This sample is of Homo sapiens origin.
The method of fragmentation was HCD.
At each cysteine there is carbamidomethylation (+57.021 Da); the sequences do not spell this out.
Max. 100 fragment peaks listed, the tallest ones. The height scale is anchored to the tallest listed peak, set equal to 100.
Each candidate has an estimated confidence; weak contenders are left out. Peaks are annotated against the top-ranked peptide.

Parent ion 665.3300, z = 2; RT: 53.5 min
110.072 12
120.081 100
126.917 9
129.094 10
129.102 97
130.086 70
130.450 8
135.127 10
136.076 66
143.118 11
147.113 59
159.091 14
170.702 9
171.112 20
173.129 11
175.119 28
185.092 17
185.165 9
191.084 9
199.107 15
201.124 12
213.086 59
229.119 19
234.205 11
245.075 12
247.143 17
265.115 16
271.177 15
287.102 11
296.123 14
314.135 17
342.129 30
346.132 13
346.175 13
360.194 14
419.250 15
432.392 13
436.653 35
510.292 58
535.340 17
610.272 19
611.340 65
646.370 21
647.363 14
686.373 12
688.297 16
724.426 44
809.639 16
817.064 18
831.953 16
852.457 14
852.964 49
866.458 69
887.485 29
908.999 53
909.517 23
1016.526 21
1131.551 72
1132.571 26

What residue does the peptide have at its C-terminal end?
K = lysine.

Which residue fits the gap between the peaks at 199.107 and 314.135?
Spacing 115.028 -> aspartate (D), residue mass 115.027.

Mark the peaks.
147.113 y1 +K, 510.292 y4 +YSL, 611.340 y5 +T, 724.426 y6 +L, 887.485 y7 +Y, 1016.526 y8 +E, 1131.551 y9 +D, 199.107 b2 +TP, 314.135 b3 +D, 129.102 y1-H2O, 130.086 y1-NH3, 296.123 b3-H2O, 171.112 a2, 342.129 int(PDE), 136.076 immonium Y

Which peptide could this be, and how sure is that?
TPDEYLTYSLK (almost certain)

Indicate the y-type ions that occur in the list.
y1, y4, y5, y6, y7, y8 and y9.

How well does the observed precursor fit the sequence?
m/z (calc) = 665.3323; error = -3.4 ppm.

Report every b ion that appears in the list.
b2 and b3.